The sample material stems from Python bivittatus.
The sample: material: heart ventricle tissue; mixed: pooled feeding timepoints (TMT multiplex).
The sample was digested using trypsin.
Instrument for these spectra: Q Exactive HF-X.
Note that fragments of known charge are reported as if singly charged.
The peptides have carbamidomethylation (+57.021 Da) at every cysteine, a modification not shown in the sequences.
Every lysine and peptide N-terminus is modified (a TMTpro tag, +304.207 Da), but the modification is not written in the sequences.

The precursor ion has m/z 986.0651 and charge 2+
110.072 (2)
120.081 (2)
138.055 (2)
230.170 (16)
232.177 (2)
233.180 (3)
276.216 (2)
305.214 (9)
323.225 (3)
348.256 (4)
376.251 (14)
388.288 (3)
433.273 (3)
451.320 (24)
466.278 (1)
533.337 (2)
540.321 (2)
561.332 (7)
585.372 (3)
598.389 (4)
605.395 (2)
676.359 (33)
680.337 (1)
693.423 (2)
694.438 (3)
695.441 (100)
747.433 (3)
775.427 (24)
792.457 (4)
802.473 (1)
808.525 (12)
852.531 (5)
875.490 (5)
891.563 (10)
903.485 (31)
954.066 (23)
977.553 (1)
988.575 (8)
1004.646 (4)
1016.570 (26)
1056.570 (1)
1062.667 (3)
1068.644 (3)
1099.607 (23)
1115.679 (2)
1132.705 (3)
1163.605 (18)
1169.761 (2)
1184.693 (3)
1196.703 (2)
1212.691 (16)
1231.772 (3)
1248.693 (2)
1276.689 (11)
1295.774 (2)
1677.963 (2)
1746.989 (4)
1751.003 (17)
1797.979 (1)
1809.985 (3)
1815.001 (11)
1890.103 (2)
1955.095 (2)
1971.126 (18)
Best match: AGQDVQIM[+15.9949]IPFK 0.99
PTMs: oxidation on M8; Chemical formula: C77[13C]14H149N17[15N]4O24S; Calculated monoisotopic mass: 1970.1156 Da; Share of listed intensity explained: 80%; Neutral mass: 1970.116 Da; Residues whose order the peaks leave open: none
Ion assignments:
110.072 (2) ?
120.081 (2) F immonium
138.055 (2) ?
230.170 (16) ?
232.177 (2) ?
233.180 (3) ?
276.216 (2) ?
305.214 (9) tag ion
323.225 (3) ?
348.256 (4) a1
376.251 (14) b1
388.288 (3) ?
433.273 (3) b2
451.320 (24) y1
466.278 (1) ?
533.337 (2) a3
540.321 (2) ?
561.332 (7) b3
585.372 (3) ?
598.389 (4) y2
605.395 (2) ?
676.359 (33) b4
680.337 (1) ?
693.423 (2) ?
694.438 (3) ?
695.441 (100) y3
747.433 (3) a5
775.427 (24) b5
792.457 (4) ?
802.473 (1) ?
808.525 (12) y4
852.531 (5) ?
875.490 (5) a6
891.563 (10) y5-64
903.485 (31) b6
954.066 (23) prec-64^2
977.553 (1) prec-17^2
988.575 (8) a7
1004.646 (4) y6-64
1016.570 (26) b7
1056.570 (1) ?
1062.667 (3) ?
1068.644 (3) y6
1099.607 (23) b8-64
1115.679 (2) ?
1132.705 (3) y7-64
1163.605 (18) b8
1169.761 (2) ?
1184.693 (3) ?
1196.703 (2) y7
1212.691 (16) b9-64
1231.772 (3) y8-64
1248.693 (2) a9
1276.689 (11) b9
1295.774 (2) y8
1677.963 (2) ?
1746.989 (4) ?
1751.003 (17) ?
1797.979 (1) ?
1809.985 (3) ?
1815.001 (11) ?
1890.103 (2) ?
1955.095 (2) ?
1971.126 (18) prec